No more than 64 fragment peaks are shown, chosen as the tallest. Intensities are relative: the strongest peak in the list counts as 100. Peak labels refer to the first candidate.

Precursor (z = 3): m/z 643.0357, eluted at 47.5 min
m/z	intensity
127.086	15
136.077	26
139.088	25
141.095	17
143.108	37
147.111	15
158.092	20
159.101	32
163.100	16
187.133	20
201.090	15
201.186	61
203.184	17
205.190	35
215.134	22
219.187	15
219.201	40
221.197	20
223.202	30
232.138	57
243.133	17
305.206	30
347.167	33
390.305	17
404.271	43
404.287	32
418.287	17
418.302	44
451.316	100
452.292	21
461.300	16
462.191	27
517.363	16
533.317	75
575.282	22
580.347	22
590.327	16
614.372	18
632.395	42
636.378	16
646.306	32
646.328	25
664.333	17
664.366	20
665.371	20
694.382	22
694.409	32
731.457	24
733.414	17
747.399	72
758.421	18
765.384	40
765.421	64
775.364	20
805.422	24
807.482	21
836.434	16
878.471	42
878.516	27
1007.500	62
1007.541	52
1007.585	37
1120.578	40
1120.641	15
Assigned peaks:
| m/z | ion |
|---|---|
| 404.287 | b1 |
| 451.316 | y1 |
| 533.317 | b2 |
| 636.378 | a3 |
| 664.366 | b3 |
| 694.409 | y3 |
| 747.399 | b4-18 |
| 765.421 | b4 |
| 807.482 | y4 |
| 1007.541 | b6 |
| 1120.641 | b7 |
Peptide call: [iTRAQ8plex]-VEMTLEILNEK[iTRAQ8plex]
Probability correct: 99%
Mods: an iTRAQ 8-plex tag on the N-terminus and an iTRAQ 8-plex tag on K11 | Molecular formula: C71[13C]14H147N19[15N]2O26S | Matched intensity: 26% | Source protein: C2 domain-containing protein (MYOF, A0ABI7XJ63) | Protein positions: 1985-1995 | Neutral mass: 1926.085 Da | Stretches of unproven order: L5-E6, N9-E10

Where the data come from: The sample was prepared from Felis catus. Experimental condition: time: 7 days post-infection. The protease here was trypsin. The instrument in this experiment was TripleTOF 5600.